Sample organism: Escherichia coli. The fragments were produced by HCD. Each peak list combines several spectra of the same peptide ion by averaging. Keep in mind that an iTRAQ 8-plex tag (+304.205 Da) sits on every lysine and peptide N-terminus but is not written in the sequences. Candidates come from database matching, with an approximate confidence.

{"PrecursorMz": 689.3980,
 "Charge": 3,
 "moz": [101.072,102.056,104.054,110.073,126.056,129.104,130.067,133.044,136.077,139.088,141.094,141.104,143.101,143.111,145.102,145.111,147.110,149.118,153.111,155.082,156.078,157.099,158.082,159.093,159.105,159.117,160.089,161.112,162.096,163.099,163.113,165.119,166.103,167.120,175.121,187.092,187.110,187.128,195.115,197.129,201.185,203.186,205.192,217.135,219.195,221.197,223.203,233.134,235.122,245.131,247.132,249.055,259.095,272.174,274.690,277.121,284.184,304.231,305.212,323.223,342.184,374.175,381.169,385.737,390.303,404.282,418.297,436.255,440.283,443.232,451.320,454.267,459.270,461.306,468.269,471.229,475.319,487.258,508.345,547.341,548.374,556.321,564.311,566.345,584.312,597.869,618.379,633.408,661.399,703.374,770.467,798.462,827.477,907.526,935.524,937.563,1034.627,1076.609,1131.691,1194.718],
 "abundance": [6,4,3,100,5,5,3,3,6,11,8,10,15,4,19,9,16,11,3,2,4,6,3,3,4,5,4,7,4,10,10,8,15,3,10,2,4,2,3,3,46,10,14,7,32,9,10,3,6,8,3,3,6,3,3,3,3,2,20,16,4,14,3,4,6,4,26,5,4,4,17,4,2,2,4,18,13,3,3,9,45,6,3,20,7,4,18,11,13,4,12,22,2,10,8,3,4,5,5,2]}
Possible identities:
* LGWHHPPFEIPK	0.99
Chemical formula: C86[13C]14H148N24[15N]2O21; Theoretical neutral mass: 2065.1723 Da; Cleavages seen: 10 of 11; From protein: Transketolase 2 (tktB, P33570); Protein positions: 276-287
Annotation: imm H 110.073, y2 548.374, b1 418.297, b4 798.462, tag ion 305.212, y7++ 566.345, int. PPFE 471.229, y1 451.320, int. PFE 374.175, b3 661.399, b2 475.319, a4 770.467, a3 633.408, a5 907.526, b5 935.524, int. PPFEI 584.312, a1 390.303, b7-H2O++ 556.321, y7 1131.691, b5++ 468.269, imm E 102.056, int. PPF 342.184, y6 1034.627, b9++ 703.374, imm W 159.093, int. PFEI 487.258, y2++ 274.690, y5 937.563, int. GWH 381.169